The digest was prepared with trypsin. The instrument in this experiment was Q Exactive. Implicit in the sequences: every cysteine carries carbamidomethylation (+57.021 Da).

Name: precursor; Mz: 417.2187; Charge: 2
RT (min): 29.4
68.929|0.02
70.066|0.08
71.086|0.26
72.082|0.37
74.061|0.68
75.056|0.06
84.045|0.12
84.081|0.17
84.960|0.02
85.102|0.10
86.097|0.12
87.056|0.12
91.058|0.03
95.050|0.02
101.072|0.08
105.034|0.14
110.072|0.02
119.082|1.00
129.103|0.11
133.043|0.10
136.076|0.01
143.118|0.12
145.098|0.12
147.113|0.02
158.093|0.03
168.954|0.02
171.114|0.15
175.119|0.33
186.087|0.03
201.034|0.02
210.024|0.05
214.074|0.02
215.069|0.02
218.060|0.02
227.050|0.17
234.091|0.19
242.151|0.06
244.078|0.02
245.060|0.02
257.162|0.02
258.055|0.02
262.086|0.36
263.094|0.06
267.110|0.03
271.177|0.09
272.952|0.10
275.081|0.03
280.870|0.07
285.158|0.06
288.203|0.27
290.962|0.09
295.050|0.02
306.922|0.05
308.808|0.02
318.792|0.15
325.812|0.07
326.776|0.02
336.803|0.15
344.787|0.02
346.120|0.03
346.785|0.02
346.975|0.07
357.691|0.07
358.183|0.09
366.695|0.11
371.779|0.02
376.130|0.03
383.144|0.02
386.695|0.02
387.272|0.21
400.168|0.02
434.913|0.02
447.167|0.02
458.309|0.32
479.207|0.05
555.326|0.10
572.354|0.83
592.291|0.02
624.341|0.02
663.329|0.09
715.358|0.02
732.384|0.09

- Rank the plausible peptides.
  1. TCNAVLR (0.99)

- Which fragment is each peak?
  72.082 immonium V
74.061 a(1)
86.097 immonium L/I
87.056 immonium N
133.043 immonium C(cam)
143.118 int(AV-28)
158.093 y(1)-17
171.114 int(AV)
175.119 y(1)
186.087 int(NA)
234.091 a(2)
244.078 b(2)-18
262.086 b(2)
271.177 y(2)-17
275.081 int(CN)
285.158 int(NAV)
288.203 y(2)
346.120 int(CNA)
358.183 y(6)-17^2
366.695 y(6)^2
376.130 b(3)
387.272 y(3)
447.167 b(4)
458.309 y(4)
555.326 y(5)-17
572.354 y(5)
715.358 y(6)-17
732.384 y(6)

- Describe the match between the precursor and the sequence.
  The calculated m/z comes out at 417.2185, for an error of +0.4 ppm.

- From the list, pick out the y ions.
  y1, y2, y3, y4, y5 and y6.

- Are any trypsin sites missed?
  None were missed.

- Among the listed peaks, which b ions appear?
  b2, b3 and b4.